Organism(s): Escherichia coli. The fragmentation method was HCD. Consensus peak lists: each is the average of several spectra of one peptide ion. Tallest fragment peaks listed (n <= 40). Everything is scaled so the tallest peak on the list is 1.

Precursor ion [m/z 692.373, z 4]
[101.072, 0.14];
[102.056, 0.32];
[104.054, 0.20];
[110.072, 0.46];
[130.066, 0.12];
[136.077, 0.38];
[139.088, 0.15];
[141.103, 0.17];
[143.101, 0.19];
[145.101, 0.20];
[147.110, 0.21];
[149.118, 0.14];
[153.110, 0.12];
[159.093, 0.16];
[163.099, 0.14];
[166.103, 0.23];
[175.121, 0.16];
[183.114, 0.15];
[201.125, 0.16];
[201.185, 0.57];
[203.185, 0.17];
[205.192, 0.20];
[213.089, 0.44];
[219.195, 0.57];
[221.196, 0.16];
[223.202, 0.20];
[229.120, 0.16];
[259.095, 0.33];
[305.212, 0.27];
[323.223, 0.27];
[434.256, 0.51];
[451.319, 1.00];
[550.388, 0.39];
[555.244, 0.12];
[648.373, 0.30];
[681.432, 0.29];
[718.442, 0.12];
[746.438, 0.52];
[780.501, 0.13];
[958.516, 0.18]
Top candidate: [iTRAQ8plex]-EVNVPDIGGDEVEVTEVMVK[iTRAQ8plex]
Estimated confidence: 0.90
Monoisotopic mass: 2765.4618 Da
Share of listed intensity explained: 38%
Bonds covered: 7 of 19
Protein match: Dihydrolipoyllysine-residue acetyltransferase component of pyruvate dehydrogenase complex (aceF, P06959)
Location: 208-227
Protein's organism: Escherichia coli
Annotation: [(102.056, "imm. E"), (104.054, "imm. M"), (305.212, "tag ion"), (434.256, "b_1"), (451.319, "y_1"), (550.388, "y_2"), (555.244, "internal PDIGGD"), (681.432, "y_3"), (718.442, "a_4"), (746.438, "b_4"), (780.501, "y_4"), (958.516, "b_6")]